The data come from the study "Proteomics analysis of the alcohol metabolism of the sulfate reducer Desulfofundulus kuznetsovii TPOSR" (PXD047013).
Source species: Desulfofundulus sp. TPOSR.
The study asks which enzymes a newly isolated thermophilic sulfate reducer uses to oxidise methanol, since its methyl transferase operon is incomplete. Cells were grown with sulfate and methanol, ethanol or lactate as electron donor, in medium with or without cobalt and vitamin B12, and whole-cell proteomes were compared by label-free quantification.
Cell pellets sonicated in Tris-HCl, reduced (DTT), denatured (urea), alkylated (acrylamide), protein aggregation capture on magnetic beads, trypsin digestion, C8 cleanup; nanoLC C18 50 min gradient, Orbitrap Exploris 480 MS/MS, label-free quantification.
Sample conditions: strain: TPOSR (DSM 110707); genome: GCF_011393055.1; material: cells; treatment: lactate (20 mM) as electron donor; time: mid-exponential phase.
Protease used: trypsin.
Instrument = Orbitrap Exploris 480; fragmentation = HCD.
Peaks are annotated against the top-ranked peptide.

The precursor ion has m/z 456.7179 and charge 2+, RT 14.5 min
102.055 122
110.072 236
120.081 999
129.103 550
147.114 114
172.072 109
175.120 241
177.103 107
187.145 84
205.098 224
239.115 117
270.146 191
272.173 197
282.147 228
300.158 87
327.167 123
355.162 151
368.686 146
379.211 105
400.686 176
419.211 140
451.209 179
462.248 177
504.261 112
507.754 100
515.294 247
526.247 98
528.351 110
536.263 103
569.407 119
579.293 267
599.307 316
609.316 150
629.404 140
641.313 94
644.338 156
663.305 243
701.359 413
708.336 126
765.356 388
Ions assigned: [(120.081, "imm F"), (701.359, "y7-CH4SO"), (765.356, "y7"), (579.293, "y5"), (515.294, "y5-CH4SO"), (175.120, "y1"), (205.098, "b2"), (644.338, "y6-CH4SO"), (708.336, "y6"), (102.055, "imm E"), (504.261, "y4-H2O"), (177.103, "a2")]
Putative peptide: FGEGSIM(+15.99)R
Confidence: very strong, 99%
Modified residues: oxidation on M7; Formula: C38H61N11O13S; Calculated mass: 911.4171 Da; Mass error: +4.5 ppm; Bonds covered: 4 of 7; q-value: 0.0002; Protein match: Protein RecA (recA, A0A1M6KZH3); Residues: 27-34